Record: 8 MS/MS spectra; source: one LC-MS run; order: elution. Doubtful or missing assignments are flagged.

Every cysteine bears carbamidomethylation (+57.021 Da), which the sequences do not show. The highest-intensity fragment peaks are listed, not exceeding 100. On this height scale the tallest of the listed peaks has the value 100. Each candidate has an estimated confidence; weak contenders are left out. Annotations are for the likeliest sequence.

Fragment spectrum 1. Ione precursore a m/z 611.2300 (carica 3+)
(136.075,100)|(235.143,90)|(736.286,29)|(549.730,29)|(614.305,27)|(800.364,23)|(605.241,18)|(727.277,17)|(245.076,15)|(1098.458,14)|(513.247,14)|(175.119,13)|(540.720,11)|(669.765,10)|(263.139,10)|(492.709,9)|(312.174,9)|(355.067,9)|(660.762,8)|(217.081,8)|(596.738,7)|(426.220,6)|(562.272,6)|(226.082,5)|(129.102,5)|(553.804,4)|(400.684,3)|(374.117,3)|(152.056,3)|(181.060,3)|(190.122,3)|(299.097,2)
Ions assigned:
- 136.075: immonium Y
- 235.143: a2
- 736.286: y13-H3PO4++
- 549.730: y10-H3PO4++
- 614.305: y5
- 800.364: y7
- 245.076: int(DE)
- 1098.458: y10-H3PO4
- 513.247: y4
- 175.119: y1
- 263.139: b2
- 492.709: y9-H3PO4++
- 312.174: y2
- 217.081: int(DE-CO)
- 426.220: y3
- 400.684: y7++
- 374.117: int(DEE)
Proposed sequence: YVDEENS[+79.9663]DGETSNHR (almost certain, 99%)
Precursor error: -0.7 ppm; Bonds covered: 7 of 14; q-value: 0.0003; Source protein: Protein KRI1 homolog (KRI1, Q8N9T8); Residues: 130-144

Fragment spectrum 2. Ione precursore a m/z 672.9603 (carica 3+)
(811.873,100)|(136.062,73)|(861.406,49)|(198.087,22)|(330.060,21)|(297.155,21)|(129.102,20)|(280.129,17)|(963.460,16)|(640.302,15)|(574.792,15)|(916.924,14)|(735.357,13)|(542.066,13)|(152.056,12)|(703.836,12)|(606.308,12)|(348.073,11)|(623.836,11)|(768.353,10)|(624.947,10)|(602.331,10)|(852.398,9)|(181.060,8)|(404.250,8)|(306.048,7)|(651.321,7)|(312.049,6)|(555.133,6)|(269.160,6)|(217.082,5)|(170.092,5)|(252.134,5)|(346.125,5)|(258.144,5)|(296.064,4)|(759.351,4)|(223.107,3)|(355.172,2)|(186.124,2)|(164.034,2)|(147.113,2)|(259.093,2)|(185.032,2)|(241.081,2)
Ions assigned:
- 811.873: y14++
- 861.406: y15++
- 198.087: b2-H3PO4
- 297.155: b3-H3PO4
- 129.102: y1-H2O
- 963.460: y8
- 640.302: prec-H3PO4+++
- 574.792: y10++
- 916.924: y16-NH3++
- 735.357: y6
- 703.836: y12++
- 606.308: y5
- 768.353: y13++
- 852.398: y15-H2O++
- 404.250: y3
- 217.082: int(SE)
- 346.125: int(SEE)
- 258.144: y2-H2O
- 296.064: b2
- 759.351: y13-H2O++
- 186.124: int(GK)
- 147.113: y1
- 259.093: int(EE)
- 241.081: int(EE-H2O)
Proposed sequence: S[+79.9663]QVSEEEGKEVESDKEK (almost certain, 99%)
Precursor error: +0.9 ppm; Bonds covered: 10 of 16; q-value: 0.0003; Source protein: Protein 4.1 (EPB41, P11171); Residues: 92-108

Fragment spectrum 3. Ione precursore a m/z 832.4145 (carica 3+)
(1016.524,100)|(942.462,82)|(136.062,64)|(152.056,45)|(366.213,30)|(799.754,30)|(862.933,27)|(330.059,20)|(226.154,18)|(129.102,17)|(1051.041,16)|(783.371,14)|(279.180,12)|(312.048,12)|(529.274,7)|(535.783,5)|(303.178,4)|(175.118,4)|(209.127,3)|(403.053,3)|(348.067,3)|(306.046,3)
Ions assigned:
- 1016.524: y19++
- 942.462: y9
- 366.213: b4-H3PO4
- 799.754: prec-H3PO4+++
- 862.933: y16++
- 226.154: b2
- 1051.041: y20-H3PO4++
- 279.180: b3-H2O
- 529.274: y5
- 535.783: y10++
- 303.178: y3
- 175.118: y1
- 209.127: b2-NH3
Proposed sequence: KPAS[+79.9663]PPLPATQQEKPSQTPEAGR (highly likely, 90%)
Precursor error: -0.0 ppm; Bonds covered: 8 of 22; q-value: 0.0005; Source protein: Capping protein-inhibiting regulator of actin dynamics (CRACD, Q6ZU35); Residues: 1039-1061

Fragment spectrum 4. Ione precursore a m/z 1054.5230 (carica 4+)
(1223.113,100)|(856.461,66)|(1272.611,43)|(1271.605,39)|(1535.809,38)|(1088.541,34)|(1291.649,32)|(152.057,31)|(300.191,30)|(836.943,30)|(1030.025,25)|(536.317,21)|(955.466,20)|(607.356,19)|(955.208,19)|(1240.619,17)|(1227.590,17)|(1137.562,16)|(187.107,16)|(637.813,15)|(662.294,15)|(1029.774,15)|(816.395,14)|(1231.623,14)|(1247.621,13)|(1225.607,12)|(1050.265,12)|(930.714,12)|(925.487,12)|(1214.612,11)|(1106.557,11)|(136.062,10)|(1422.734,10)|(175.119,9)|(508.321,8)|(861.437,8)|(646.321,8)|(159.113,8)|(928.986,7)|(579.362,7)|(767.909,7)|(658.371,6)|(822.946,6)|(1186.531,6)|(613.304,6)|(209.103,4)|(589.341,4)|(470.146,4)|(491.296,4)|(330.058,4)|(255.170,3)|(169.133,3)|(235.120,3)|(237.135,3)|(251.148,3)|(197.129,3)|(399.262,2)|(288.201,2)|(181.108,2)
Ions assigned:
- 1223.113: y22-H3PO4++
- 856.461: y7
- 1535.809: b16
- 1088.541: y9-H3PO4
- 1291.649: b14-H2O
- 300.191: b3
- 836.943: b17++
- 1030.025: prec-H3PO4++++
- 536.317: b5
- 607.356: b6
- 187.107: b2
- 662.294: y10++
- 1225.607: y10-H3PO4
- 1050.265: prec-NH3++++
- 925.487: y8-H3PO4
- 1422.734: b15
- 175.119: y1
- 508.321: a5
- 646.321: b14-H2O++
- 159.113: a2
- 928.986: b19++
- 579.362: a6
- 767.909: y13-H3PO4++
- 1186.531: y9
- 613.304: y10-H3PO4++
- 209.103: int(HA)
- 589.341: b6-H2O
- 169.133: int(PV-CO)
- 235.120: int(HP)
- 237.135: int(VH)
- 251.148: int(LH)
- 197.129: int(PV)
- 399.262: b4
- 288.201: y2
- 181.108: int(HA-CO)
Proposed sequence: SVLVHAGSQGQSSALLHPSPTNQQASPVIHYS[+79.9663]PTNQQLR (highly likely, 90%)
Precursor error: -0.7 ppm; Bonds covered: 14 of 38; Source protein: Nuclear factor of activated T-cells, cytoplasmic 2 (NFATC2, Q13469); Residues: 783-821

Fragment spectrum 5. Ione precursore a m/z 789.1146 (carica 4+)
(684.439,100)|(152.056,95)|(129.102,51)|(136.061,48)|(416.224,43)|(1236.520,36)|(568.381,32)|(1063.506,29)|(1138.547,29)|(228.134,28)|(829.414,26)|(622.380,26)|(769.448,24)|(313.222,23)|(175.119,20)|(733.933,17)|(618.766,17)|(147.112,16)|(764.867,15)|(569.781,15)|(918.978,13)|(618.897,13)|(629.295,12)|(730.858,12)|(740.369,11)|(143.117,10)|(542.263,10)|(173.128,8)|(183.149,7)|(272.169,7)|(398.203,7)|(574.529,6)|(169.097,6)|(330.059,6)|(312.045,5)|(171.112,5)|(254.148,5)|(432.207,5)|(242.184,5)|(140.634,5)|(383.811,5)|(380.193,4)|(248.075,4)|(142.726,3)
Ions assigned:
- 684.439: y6
- 568.381: y10++
- 769.448: y14++
- 175.119: y1
- 733.933: y13++
- 918.978: y17-H3PO4++
Proposed sequence: KSKDEEEDEES[+79.9663]DDADDTPILKPVSLLR (more likely than not, 75%); alternatively KS[+79.9663]KDEEEDEESDDADDTPILKPVSLLR (less likely, 15%)
Too few site-determining ions to place the modification firmly.
Source protein: Histone acetyltransferase KAT6A (KAT6A, Q92794); Residues: 1103-1129

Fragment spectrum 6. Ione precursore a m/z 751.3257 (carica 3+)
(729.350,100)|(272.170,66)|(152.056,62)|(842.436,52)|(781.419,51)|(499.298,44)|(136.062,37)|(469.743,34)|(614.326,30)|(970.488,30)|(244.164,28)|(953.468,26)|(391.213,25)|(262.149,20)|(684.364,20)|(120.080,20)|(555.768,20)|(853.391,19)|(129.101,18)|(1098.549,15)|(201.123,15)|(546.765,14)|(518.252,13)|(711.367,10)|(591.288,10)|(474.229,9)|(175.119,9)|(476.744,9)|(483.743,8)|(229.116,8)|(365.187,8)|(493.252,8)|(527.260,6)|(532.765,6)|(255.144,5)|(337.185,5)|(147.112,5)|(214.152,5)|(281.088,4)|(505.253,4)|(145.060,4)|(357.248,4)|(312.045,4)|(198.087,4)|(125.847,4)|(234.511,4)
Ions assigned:
- 781.419: y7
- 391.213: y7++
- 262.149: y2
- 684.364: y6
- 474.229: y4
- 175.119: y1
Proposed sequence: S[+79.9663]PTPPSSAGLGSNS[+79.9663]APPIPDSR (less likely, 25%); alternatively S[+79.9663]PTPPSSAGLGS[+79.9663]NSAPPIPDSR (less likely, 15%); alternatively S[+79.9663]PT[+79.9663]PPSSAGLGSNSAPPIPDSR (less likely, 10%); alternatively SPT[+79.9663]PPSSAGLGSNS[+79.9663]APPIPDSR (less likely, 5%)
Too few site-determining ions to place the modification firmly.

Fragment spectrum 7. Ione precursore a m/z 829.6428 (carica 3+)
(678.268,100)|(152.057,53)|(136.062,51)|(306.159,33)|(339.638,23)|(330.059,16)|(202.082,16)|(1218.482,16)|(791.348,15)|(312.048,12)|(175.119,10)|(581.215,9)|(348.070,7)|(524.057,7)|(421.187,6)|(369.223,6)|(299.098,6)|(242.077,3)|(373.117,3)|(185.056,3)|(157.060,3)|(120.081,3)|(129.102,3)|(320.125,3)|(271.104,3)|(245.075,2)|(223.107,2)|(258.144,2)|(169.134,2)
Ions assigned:
- 678.268: y5
- 306.159: y2
- 339.638: y5++
- 202.082: b2
- 1218.482: y11-H3PO4
- 791.348: y6
- 175.119: y1
- 581.215: y4
- 421.187: y3
- 373.117: int(PCD)
- 185.056: b2-NH3
- 271.104: b3-H2O
- 245.075: int(DE)
- 258.144: int(LGS)
Proposed sequence: SNSSYLGSDEMGS[+79.9663]GDELPCDMR (more likely than not, 70%); alternatively SNS[+79.9663]SYLGSDEMGSGDELPCDMR (less likely, 5%); alternatively SNSS[+79.9663]YLGSDEMGSGDELPCDMR (less likely, 5%)
Too few site-determining ions to place the modification firmly.
Source protein: Phosphatidylinositol 3,4,5-trisphosphate-dependent Rac exchanger 1 protein (PREX1, Q8TCU6); Residues: 1188-1209

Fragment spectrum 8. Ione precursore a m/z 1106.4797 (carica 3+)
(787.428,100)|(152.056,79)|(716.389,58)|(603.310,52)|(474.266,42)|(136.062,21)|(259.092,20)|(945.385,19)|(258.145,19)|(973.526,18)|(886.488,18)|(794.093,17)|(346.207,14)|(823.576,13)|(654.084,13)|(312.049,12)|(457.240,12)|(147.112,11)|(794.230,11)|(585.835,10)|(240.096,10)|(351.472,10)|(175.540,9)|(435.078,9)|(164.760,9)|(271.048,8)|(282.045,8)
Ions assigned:
- 787.428: y7
- 716.389: y6
- 603.310: y5
- 474.266: y4
- 259.092: int(EE)
- 258.145: y2-NH3
- 973.526: y9
- 886.488: y8
- 346.207: y3
- 457.240: y4-NH3
- 147.112: y1
- 282.045: int(NS[+79.9663])
Proposed sequence: GSNS[+79.9663]GMDSNIDLTIVEDEEEESVALEQAQK (less likely, 30%); alternatively GS[+79.9663]NSGMDSNIDLTIVEDEEEESVALEQAQK (less likely, 25%); alternatively GSNSGMDS[+79.9663]NIDLTIVEDEEEESVALEQAQK (less likely, 25%); alternatively GSNSGMDSNIDLT[+79.9663]IVEDEEEESVALEQAQK (less likely, 10%)
Too few site-determining ions to place the modification firmly.
Source protein: Caveolae-associated protein 2 (CAVIN2, O95810); Residues: 363-392

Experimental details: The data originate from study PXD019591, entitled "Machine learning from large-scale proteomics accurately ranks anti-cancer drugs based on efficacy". This one is from Homo sapiens. Sample conditions: material: cancer cell line. Proteolytic enzyme: trypsin. Source instrument: Q Exactive Plus.